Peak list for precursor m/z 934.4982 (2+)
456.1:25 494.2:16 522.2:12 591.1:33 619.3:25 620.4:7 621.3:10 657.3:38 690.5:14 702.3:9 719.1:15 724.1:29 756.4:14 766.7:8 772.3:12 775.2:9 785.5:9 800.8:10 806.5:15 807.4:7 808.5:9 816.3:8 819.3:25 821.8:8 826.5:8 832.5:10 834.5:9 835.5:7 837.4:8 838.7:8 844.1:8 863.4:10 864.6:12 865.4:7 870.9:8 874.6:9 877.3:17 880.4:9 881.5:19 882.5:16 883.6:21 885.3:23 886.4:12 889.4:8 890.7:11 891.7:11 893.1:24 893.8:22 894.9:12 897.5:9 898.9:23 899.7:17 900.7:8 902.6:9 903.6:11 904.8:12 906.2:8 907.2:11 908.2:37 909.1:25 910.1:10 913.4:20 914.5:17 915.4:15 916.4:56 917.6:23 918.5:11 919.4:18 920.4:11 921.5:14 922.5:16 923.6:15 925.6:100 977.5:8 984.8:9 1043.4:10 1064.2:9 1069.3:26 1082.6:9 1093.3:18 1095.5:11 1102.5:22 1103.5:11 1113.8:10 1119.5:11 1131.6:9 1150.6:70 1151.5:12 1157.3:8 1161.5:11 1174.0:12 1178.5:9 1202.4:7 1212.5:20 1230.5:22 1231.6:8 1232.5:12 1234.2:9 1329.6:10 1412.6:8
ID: QPVDVVQGIIEAYPSPR
Match confidence: confident
Monoisotopic mass: 1866.9840 Da
Mass error: -1.1 ppm
Share of listed intensity explained: 29%
Bonds covered: 10 of 16
Interpreted peaks: 456.1 y4, 522.2 b5-NH3, 619.3 y5, 620.4 y5 isotope, 621.3 b6-NH3, 772.3 y14++, 819.3 y7, 821.8 y15++, 870.9 y16++, 919.4 b9-NH3, 920.4 b9-NH3 isotope, 925.6 precursor-H2O++, 1102.5 y10, 1103.5 y10 isotope, 1150.6 a11, 1161.5 b11-NH3, 1178.5 b11, 1212.5 y11-H2O, 1230.5 y11, 1232.5 b12-NH3, 1329.6 y12, 1412.6 b13

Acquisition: Digestion of the proteins employed trypsin. The peptide ions were fragmented by CID. Fragments were measured at unit resolution, so match them within 0.5 m/z.